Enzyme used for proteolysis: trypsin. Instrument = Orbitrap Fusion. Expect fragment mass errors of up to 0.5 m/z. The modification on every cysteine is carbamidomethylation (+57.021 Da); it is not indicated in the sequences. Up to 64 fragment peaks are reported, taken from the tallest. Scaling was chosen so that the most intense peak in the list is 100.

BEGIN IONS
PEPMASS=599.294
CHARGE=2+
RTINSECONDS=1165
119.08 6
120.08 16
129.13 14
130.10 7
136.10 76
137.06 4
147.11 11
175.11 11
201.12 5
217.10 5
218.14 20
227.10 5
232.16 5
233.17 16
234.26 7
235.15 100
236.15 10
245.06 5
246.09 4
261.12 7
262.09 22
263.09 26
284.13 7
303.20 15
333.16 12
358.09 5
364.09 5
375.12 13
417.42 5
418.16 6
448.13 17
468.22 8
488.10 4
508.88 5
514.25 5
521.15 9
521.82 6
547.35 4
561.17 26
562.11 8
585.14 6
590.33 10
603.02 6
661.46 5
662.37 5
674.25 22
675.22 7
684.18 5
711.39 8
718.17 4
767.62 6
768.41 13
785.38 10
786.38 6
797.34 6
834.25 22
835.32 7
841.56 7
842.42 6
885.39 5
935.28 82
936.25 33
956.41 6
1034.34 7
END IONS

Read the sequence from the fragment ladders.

Converting the precursor at m/z 599.294 (2+) to neutral mass gives 1196.573 Da.

y series | from C-terminus | start H2O + H+ (19.018):
y1 147.11: +128.09 = K/Q
y2 218.14: +71.03 = A
y3 333.16: +115.02 = D
y4 448.13: +114.97 = D
y5 561.17: +113.04 = L/I
y6 674.25: +113.08 = L/I
y7 834.25: +160.00 = C(+57.02)
y8 935.28: +101.03 = T
Remainder from the last y ion to MH+: 262.30 = perhaps D + F, or D + M(+15.99), or M + M, or V + Y (order unknown)

For the b series, read from the N-terminus and start from a proton (1.007):
b2 263.09: +262.08 = perhaps D + F, or D + M(+15.99), or M + M, or V + Y (order unknown)
b3 364.09: +101.00 = T

So far the sequence reads [262.08 Da]TCLLDDA(K/Q), with masses in place of the unread parts. L = Leu or Ile.

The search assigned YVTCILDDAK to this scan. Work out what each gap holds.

The gap of 262.08 is YV, calculated 262.132.
Its calculated mass is 1196.575 Da, and the precursor gives 1196.573.

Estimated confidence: 99%
Labelled peaks:
129.13 y1-H2O
147.11 y1
201.12 y2-NH3
218.14 y2
235.15 a2
245.06 b2-H2O
263.09 b2
333.16 y3
364.09 b3
448.13 y4
468.22 y8++
561.17 y5
562.11 y5 13C
590.33 precursor-H2O++
674.25 y6
675.22 y6 13C
834.25 y7
835.32 y7 13C
935.28 y8
936.25 y8 13C